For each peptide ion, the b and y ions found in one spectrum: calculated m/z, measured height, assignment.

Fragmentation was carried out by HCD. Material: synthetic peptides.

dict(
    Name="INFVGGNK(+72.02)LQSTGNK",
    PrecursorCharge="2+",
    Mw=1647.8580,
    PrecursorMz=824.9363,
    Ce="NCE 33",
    productMz=[228.134, 1175.601, 375.203, 506.257, 1274.670, 747.400, 634.315, 1118.580, 419.225, 318.177, 1421.738, 947.516, 1061.559, 261.156, 147.113, 902.473, 637.839, 702.357, 1535.781, 474.261, 474.271, 711.373, 588.304, 588.314, 531.283, 531.293],
    relInt=[999, 983, 538, 354, 283, 227, 219, 183, 135, 103, 97, 83, 59, 53, 38, 30, 21, 18, 15, 14, 14, 14, 13, 13, 9, 9],
    ann=["b_2", "y_11", "b_3", "y_5", "y_12", "y_7", "y_6", "y_10", "y_4", "y_3", "y_13", "y_8", "y_9", "y_2", "y_1", "b_8", "y_12^2", "b_7", "y_14", "y_8^2", "b_4", "y_13^2", "y_11^2", "b_6", "y_9^2", "b_5"]
)

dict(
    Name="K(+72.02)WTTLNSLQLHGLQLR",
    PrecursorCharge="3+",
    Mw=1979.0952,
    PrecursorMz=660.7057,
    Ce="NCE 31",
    productMz=[797.457, 723.426, 175.119, 586.367, 387.203, 964.569, 639.867, 836.510, 746.933, 696.410, 488.250, 1278.728, 582.846, 362.217, 890.497, 529.346, 1077.653, 629.346, 416.262, 539.330, 903.457, 482.788, 1164.685, 418.759, 816.425, 589.298, 288.203, 1257.684, 726.386, 1391.812],
    relInt=[999, 881, 832, 631, 569, 422, 398, 370, 279, 250, 239, 222, 188, 177, 165, 133, 131, 122, 120, 108, 70, 57, 56, 53, 40, 34, 29, 16, 12, 9],
    ann=["y_14^2", "y_6", "y_1", "y_5", "b_2", "y_8", "y_11^2", "y_7", "y_13^2", "y_12^2", "b_3", "y_11", "y_10^2", "y_6^2", "y_15^2", "y_4", "y_9", "b_10^2", "y_3", "y_9^2", "b_7", "y_8^2", "y_10", "y_7^2", "b_6", "b_4", "y_2", "b_10", "b_12^2", "y_12"]
)

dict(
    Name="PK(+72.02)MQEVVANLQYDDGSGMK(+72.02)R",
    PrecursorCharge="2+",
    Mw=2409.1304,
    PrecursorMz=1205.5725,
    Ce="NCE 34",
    productMz=[298.176, 707.350, 1526.690, 686.318, 175.119, 429.217, 1625.759, 557.275, 822.377, 785.386, 1228.526, 1341.610, 1100.468, 1455.653, 1724.827, 563.297],
    relInt=[999, 874, 478, 437, 430, 343, 328, 302, 273, 240, 215, 206, 185, 168, 163, 111],
    ann=["b_2", "y_6", "y_13", "b_5", "y_1", "b_3", "y_14", "b_4", "y_7", "b_6", "y_10", "y_11", "y_9", "y_12", "y_15", "y_4"]
)

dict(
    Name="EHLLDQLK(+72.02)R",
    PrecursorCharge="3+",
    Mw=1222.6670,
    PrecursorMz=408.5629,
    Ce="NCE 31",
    productMz=[375.235, 175.119, 488.319, 380.193, 267.109, 608.304, 493.277, 425.227, 736.362, 616.378, 368.685, 188.121, 244.663, 731.405, 304.656, 247.142],
    relInt=[999, 655, 374, 313, 223, 136, 95, 85, 80, 36, 28, 26, 21, 21, 10, 2],
    ann=["y_2", "y_1", "y_3", "b_3", "b_2", "b_5", "b_4", "b_7^2", "b_6", "y_4", "b_6^2", "y_2^2", "y_3^2", "y_5", "b_5^2", "b_4^2"]
)

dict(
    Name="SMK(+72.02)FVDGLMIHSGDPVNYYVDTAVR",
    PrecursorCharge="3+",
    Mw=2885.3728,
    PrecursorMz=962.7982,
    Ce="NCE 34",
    productMz=[1296.658, 419.194, 419.196, 446.272, 1555.739, 1100.537, 1692.798, 823.431, 846.902, 175.119, 1468.707, 561.299, 660.367, 986.494, 219.080, 1234.599, 1111.531, 566.264, 1161.065, 1054.017, 1411.685, 968.965, 345.224, 1199.605, 1334.657, 1805.882, 903.444, 274.187],
    relInt=[999, 918, 918, 612, 380, 322, 300, 296, 226, 223, 216, 188, 171, 167, 104, 102, 98, 91, 78, 77, 73, 61, 49, 47, 42, 36, 32, 32],
    ann=["y_11", "b_7^2", "b_3", "y_4", "y_14", "y_9", "y_15", "y_7", "y_15^2", "y_1", "y_13", "y_5", "y_6", "y_8", "b_2", "y_22^2", "y_20^2", "b_4", "y_21^2", "y_19^2", "y_12", "y_17^2", "y_3", "y_10", "y_23^2", "y_16", "y_16^2", "y_2"]
)

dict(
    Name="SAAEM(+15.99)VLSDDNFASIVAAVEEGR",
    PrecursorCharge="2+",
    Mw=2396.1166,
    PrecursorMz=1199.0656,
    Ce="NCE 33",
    productMz=[1679.787, 731.368, 490.226, 830.437, 232.140, 175.119, 1030.553, 1792.871, 589.294, 1248.658, 660.331, 361.183, 1101.590, 1477.728, 943.521, 605.260, 230.114],
    relInt=[999, 879, 807, 740, 646, 633, 619, 601, 575, 504, 492, 449, 438, 398, 381, 313, 275],
    ann=["y_16", "y_7", "y_4", "y_8", "y_2", "y_1", "y_10", "y_17", "y_5", "y_12", "y_6", "y_3", "y_11", "y_14", "y_9", "b_6", "b_3"]
)

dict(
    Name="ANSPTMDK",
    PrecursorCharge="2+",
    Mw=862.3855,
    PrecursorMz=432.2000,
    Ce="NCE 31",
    productMz=[591.281, 186.087, 678.313, 147.113, 494.228, 262.140, 393.180, 296.144, 273.119, 792.356, 396.681, 717.287, 339.660, 602.260],
    relInt=[999, 855, 830, 407, 320, 315, 230, 183, 161, 115, 45, 25, 22, 19],
    ann=["y_5", "b_2", "y_6", "y_1", "y_4", "y_2", "y_3", "y_5^2", "b_3", "y_7", "y_7^2", "b_7", "y_6^2", "b_6"]
)

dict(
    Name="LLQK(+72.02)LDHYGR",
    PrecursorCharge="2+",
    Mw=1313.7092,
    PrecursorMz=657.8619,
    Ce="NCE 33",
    productMz=[175.119, 395.204, 960.490, 532.263, 760.374, 1088.548, 647.290, 232.140, 227.175, 324.148],
    relInt=[999, 958, 272, 270, 200, 197, 145, 110, 105, 53],
    ann=["y_1", "y_3", "y_7", "y_4", "y_6", "y_8", "y_5", "y_2", "b_2", "y_5^2"]
)

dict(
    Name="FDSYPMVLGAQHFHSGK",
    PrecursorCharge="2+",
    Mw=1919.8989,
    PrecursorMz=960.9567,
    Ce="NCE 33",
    productMz=[1408.715, 1081.554, 968.470, 350.135, 263.103, 1180.622, 428.225, 712.353, 575.294, 704.861, 291.166, 1311.663, 911.448, 204.134, 147.113],
    relInt=[999, 943, 922, 775, 761, 366, 328, 302, 298, 287, 234, 195, 189, 111, 74],
    ann=["y_13", "y_10", "y_9", "b_3", "b_2", "y_11", "y_4", "y_6", "y_5", "y_13^2", "y_3", "y_12", "y_8", "y_2", "y_1"]
)

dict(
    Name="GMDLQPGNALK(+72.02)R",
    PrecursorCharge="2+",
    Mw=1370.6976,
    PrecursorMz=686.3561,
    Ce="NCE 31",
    productMz=[827.473, 304.096, 175.119, 417.180, 955.532, 189.069, 559.356, 730.421, 414.240, 375.235, 488.319, 1183.643, 545.239, 642.292, 673.399, 1068.616, 884.393, 657.845, 365.714, 478.270],
    relInt=[999, 367, 165, 135, 104, 81, 61, 58, 55, 44, 35, 27, 21, 20, 19, 15, 9, 8, 5, 1],
    ann=["y_7", "b_3", "y_1", "b_4", "y_8", "b_2", "y_4", "y_6", "y_7^2", "y_2", "y_3", "y_10", "b_5", "b_6", "y_5", "y_9", "b_9", "y_11^2", "y_6^2", "y_8^2"]
)